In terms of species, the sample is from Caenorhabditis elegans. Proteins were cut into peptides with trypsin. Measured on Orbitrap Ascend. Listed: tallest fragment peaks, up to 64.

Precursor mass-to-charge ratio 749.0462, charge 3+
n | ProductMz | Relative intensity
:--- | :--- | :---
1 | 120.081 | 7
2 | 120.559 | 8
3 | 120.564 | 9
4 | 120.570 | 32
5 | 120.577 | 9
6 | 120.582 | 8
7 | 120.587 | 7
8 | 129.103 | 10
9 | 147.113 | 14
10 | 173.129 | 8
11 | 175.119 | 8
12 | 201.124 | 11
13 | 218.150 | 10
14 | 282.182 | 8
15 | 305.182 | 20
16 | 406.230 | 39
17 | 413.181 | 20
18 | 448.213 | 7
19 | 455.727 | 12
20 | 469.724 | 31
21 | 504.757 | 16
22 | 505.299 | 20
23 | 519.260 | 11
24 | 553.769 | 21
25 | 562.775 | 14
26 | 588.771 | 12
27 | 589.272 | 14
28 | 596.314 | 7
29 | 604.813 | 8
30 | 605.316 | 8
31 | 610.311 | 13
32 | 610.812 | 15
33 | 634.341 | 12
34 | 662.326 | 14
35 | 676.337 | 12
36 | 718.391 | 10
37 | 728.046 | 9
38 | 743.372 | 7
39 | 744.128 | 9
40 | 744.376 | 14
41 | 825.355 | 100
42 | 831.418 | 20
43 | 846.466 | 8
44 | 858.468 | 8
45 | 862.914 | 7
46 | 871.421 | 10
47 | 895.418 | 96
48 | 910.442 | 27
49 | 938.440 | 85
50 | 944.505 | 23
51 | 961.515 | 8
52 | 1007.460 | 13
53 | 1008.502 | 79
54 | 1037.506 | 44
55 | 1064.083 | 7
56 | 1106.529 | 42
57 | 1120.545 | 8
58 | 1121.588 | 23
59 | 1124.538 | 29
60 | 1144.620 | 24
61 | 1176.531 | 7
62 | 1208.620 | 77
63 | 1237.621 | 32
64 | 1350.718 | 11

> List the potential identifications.
GVRDYAM[Dioxidation]IVSLLM[Oxidation]NEVTSAK (high)

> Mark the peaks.
147.113 -> y1; 218.150 -> y2; 305.182 -> y3; 406.230 -> y4; 505.299 -> y5; 634.341 -> y6; 895.418 -> y8; 448.213 -> y8++; 1008.502 -> y9; 504.757 -> y9++; 1121.588 -> y10; 1208.620 -> y11; 604.813 -> y11++; 662.326 -> b6; 825.355 -> b7; 413.181 -> b7++; 938.440 -> b8; 469.724 -> b8++; 1037.506 -> b9; 519.260 -> b9++; 1124.538 -> b10; 562.775 -> b10++; 1237.621 -> b11; 1350.718 -> b12; 201.124 -> y2-NH3; 831.418 -> y8-CH4SO; 944.505 -> y9-CH4SO; 1144.620 -> y11-CH4SO; 1106.529 -> b10-H2O; 553.769 -> b10-H2O++; 610.311 -> b11-H2O++; 129.103 -> a2; 910.442 -> a8; 743.372 -> p-NH3+++; 605.316 -> y11++ isotope; 610.812 -> b11-H2O++ isotope

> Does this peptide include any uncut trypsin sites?
1, C-terminal to R3.

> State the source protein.
Chromosome condensation protein dpy-27 (dpy-27, P48996), residues 1143 to 1162.